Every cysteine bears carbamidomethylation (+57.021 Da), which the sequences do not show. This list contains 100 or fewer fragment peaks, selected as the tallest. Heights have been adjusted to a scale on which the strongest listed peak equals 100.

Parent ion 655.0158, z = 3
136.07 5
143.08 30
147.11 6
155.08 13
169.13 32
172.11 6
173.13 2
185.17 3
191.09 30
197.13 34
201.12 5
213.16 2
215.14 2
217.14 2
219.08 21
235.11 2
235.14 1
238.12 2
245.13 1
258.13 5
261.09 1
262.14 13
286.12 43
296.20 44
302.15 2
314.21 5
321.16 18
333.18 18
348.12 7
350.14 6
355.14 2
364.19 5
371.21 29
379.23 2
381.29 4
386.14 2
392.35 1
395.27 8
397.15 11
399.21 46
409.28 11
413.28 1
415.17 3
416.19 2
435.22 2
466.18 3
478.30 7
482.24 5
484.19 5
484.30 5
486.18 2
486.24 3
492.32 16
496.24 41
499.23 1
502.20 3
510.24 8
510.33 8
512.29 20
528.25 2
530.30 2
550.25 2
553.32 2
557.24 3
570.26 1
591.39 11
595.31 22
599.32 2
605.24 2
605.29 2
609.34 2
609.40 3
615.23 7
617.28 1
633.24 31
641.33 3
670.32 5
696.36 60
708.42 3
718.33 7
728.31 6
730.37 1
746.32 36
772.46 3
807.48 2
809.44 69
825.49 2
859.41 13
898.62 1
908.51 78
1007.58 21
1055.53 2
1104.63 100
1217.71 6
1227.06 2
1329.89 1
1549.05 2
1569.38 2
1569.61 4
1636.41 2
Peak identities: Y immonium (136.07); y1+ (147.11); int PG (155.08); int PV-CO (169.13); int TV-CO (173.13); int VI-CO (185.17); a2+ (191.09); int PV (197.13); int TV (201.12); int VI (213.16); int IT (215.14); int MI-CO (217.14); b2+ (219.08); int YA (235.11); int MI (245.13); int ME (261.09); y2+ (262.14); int PGM (286.12); int PVV (296.20); int GMI (302.15); int VIT (314.21); y3+ (333.18); b3+ (348.12); int YAD (350.14); int TVY (364.19); int PGMI (399.21); int IPVV (409.28); int VVIT (413.28); int MEPG (415.17); int TVYA (435.22); b5-H2O+ (484.19); y4+ (496.24); b5+ (502.20); int PVVIT (510.33); int PGMII (512.29); y5+ (595.31); a6+ (605.24); int PGMIIP (609.34); int PVVITV (609.40); b6-H2O+ (615.23); b6+ (633.24); y6+ (696.36); a7+ (718.33); b7-H2O+ (728.31); b7+ (746.32); y7+ (809.44); b8+ (859.41); y8+ (908.51); y9+ (1007.58); b10+ (1055.53); y10+ (1104.63); y11+ (1217.71)
Peptide: SMEPGMIIPVVITVYADK
Confidence: 0.99
Close rivals: none close
Calculated mass: 1962.0206 Da; Share of listed intensity explained: 79%; Observed mass: 1962.026 Da

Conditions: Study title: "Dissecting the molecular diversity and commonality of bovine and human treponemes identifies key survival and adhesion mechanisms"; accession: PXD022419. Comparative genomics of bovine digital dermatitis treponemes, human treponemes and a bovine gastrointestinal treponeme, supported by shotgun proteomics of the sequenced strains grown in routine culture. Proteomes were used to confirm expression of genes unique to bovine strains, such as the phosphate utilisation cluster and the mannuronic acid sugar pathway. Sample details: organism: Treponema phagedenis; material: cell pellet. Peptides were produced with trypsin as the protease. Run on Q Exactive.